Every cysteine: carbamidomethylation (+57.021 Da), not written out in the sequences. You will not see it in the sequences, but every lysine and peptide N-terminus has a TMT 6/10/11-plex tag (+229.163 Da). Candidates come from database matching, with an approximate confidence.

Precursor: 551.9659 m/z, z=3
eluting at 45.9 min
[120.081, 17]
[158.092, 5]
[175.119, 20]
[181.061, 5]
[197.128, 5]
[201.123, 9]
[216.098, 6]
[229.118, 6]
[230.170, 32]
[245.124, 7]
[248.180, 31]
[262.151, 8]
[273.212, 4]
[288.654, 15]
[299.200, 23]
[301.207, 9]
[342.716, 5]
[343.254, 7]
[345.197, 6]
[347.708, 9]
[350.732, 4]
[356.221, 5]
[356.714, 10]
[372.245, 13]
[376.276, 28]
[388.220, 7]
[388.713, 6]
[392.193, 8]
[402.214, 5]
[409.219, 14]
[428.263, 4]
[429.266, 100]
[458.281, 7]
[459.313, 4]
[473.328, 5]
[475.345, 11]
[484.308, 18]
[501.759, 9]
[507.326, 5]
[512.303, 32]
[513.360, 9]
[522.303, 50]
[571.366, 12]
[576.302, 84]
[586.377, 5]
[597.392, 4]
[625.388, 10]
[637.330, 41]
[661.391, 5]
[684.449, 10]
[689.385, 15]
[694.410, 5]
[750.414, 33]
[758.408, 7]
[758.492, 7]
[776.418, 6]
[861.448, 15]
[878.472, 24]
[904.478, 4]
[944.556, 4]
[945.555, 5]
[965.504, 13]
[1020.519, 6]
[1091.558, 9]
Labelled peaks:
immonium F: 120.08
y1-NH3+: 158.09
y1+: 175.12
int. LS: 201.12
int. SQ: 216.10
int. LD: 229.12
tag ion: 230.17
y2-NH3+: 245.12
y2+: 262.15
a1+: 273.21
b1+: 301.21
b2+: 372.25
y3-NH3+: 392.19
y3+: 409.22
b3+: 429.27
b4-CH4SO+: 512.30
y4+: 522.30
b4+: 576.30
b5-CH4SO+: 625.39
y5+: 637.33
a5+: 661.39
b5+: 689.39
y6+: 750.41
b6-H2O+: 758.41
b6+: 776.42
y7-NH3+: 861.45
y7+: 878.47
b7+: 904.48
y8+: 965.50
Possible peptides:
  AAGM(ox)LSQLDLFSR: 99%
Precursor mass error: -0.0 ppm
Bonds covered: 12 of 12
Species: Rattus norvegicus
Residues whose order the peaks leave open: none

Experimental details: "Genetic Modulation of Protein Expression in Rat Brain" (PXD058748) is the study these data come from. Source organism: Rattus norvegicus. Experimental condition: material: whole brain. Proteins were subjected to digestion with trypsin. Recorded with HCD fragmentation (instrument: Orbitrap Fusion).